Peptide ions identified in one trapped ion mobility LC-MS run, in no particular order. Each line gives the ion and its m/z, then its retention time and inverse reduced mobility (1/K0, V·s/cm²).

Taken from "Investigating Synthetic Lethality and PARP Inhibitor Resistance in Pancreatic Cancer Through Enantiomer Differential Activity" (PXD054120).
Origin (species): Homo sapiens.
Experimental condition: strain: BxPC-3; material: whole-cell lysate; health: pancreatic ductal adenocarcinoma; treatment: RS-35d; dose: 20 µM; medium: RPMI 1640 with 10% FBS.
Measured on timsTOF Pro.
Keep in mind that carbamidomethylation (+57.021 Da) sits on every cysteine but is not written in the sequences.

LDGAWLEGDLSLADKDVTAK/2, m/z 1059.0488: 44.1 min, 1/K0 1.274
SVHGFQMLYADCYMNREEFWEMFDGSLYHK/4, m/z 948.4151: 51.6 min, 1/K0 1.108
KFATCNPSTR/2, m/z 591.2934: 12.4 min, 1/K0 0.909
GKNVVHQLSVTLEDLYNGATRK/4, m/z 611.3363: 42.2 min, 1/K0 0.903
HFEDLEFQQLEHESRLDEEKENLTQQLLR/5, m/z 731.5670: 41.7 min, 1/K0 0.946
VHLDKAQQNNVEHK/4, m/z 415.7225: 7.6 min, 1/K0 0.756
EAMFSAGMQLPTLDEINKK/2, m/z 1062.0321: 43.8 min, 1/K0 1.279
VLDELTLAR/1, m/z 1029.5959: 33.7 min, 1/K0 1.230
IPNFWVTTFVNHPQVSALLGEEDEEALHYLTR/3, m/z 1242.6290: 58.6 min, 1/K0 1.209
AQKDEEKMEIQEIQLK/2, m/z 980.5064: 27.1 min, 1/K0 1.152
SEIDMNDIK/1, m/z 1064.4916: 26.2 min, 1/K0 1.176
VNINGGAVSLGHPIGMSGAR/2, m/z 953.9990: 31.6 min, 1/K0 1.223
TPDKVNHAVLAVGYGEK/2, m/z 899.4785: 22.7 min, 1/K0 1.129
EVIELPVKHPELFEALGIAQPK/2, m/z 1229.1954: 46.7 min, 1/K0 1.328
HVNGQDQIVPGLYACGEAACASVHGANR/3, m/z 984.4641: 32.0 min, 1/K0 1.199
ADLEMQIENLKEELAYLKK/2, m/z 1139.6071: 46.9 min, 1/K0 1.320
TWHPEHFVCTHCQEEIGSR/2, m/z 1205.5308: 23.9 min, 1/K0 1.233
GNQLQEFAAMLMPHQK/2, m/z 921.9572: 48.4 min, 1/K0 1.225
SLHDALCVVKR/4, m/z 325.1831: 21.7 min, 1/K0 0.710
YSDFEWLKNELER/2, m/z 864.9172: 43.5 min, 1/K0 1.117
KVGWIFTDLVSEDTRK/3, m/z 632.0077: 40.5 min, 1/K0 0.891
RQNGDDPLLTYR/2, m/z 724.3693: 24.9 min, 1/K0 0.994
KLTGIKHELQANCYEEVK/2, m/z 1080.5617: 21.7 min, 1/K0 1.194
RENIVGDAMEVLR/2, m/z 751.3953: 38.4 min, 1/K0 1.039
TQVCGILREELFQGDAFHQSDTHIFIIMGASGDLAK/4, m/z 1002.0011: 57.9 min, 1/K0 1.103
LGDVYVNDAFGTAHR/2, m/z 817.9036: 31.5 min, 1/K0 1.081
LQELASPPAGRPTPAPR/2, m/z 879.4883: 22.8 min, 1/K0 1.121
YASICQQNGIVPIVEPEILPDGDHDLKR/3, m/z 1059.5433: 42.5 min, 1/K0 1.065
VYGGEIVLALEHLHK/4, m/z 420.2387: 41.6 min, 1/K0 0.733
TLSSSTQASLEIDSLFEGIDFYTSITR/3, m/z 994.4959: 58.9 min, 1/K0 1.157
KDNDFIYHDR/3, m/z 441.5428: 16.3 min, 1/K0 0.753
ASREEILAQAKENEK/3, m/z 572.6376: 16.8 min, 1/K0 0.863
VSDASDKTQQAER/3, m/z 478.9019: 10.4 min, 1/K0 0.773
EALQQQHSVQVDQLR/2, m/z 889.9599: 23.2 min, 1/K0 1.110
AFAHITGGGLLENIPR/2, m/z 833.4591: 38.1 min, 1/K0 1.097
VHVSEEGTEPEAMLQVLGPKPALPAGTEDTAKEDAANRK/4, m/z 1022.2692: 35.9 min, 1/K0 1.172
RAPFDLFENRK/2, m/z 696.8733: 29.4 min, 1/K0 0.985
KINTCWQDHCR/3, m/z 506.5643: 14.6 min, 1/K0 0.769
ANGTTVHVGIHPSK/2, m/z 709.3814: 14.6 min, 1/K0 1.011
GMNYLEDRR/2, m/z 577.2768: 18.7 min, 1/K0 0.903